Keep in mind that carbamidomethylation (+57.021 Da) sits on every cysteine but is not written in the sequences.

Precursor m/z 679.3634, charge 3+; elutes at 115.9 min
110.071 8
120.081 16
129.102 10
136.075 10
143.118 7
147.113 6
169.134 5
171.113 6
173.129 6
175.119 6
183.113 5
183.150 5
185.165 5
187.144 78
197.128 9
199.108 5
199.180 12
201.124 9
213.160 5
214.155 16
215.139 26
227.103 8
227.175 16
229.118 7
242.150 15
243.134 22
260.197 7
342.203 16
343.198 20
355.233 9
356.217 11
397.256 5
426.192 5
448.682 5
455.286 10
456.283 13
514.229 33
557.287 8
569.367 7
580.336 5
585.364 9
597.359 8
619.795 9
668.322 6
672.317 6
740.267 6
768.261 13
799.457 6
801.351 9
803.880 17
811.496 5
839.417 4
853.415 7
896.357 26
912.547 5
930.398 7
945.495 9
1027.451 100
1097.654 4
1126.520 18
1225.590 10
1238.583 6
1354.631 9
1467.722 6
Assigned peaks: 260.197 -> y_2 | 397.256 -> y_3 | 557.287 -> y_4 | 672.317 -> y_5 | 801.351 -> y_6 | 930.398 -> y_7 | 1027.451 -> y_8 | 514.229 -> y_8++ | 1126.520 -> y_9 | 1225.590 -> y_10 | 1354.631 -> y_11 | 1467.722 -> y_12 | 215.139 -> b_2 | 343.198 -> b_3 | 456.283 -> b_4 | 569.367 -> b_5 | 811.496 -> b_7 | 197.128 -> b_2-H2O | 187.144 -> a_2 | 199.108 -> int PE-CO | 199.180 -> int II-CO | 201.124 -> int EV-CO | 214.155 -> int LQ-CO | 227.103 -> int PE | 227.175 -> int II | 229.118 -> int EV | 242.150 -> int LQ | 243.134 -> int LE | 342.203 -> int LEV | 355.233 -> int LQI | 356.217 -> int ILE | 426.192 -> int CHK | 455.286 -> int ILEV | 768.261 -> int PEEDCH | 110.071 -> imm. H
ID: TLQIILEVVPEEDCHKL
Match probability: 99%
Modified residues: only the fixed ones | Molecular formula: C90H150N22O29S | Mass error: +1.2 ppm | Intensity explained: 71% | Protein match: Cystine/glutamate transporter (SLC7A11, G3N179) | Position in protein: 487-503 | Organism: Bos taurus | Neutral mass: 2035.068 Da | Stretches of unproven order: T1-L2, K16-L17

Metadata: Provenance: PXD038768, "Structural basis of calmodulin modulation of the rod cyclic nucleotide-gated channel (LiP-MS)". The sample analysed here came from Bos taurus. Experimental condition: material: rod outer segment membranes. The digestion used trypsin. For these measurements the instrument was Orbitrap Exploris 480 and fragmentation was done by HCD.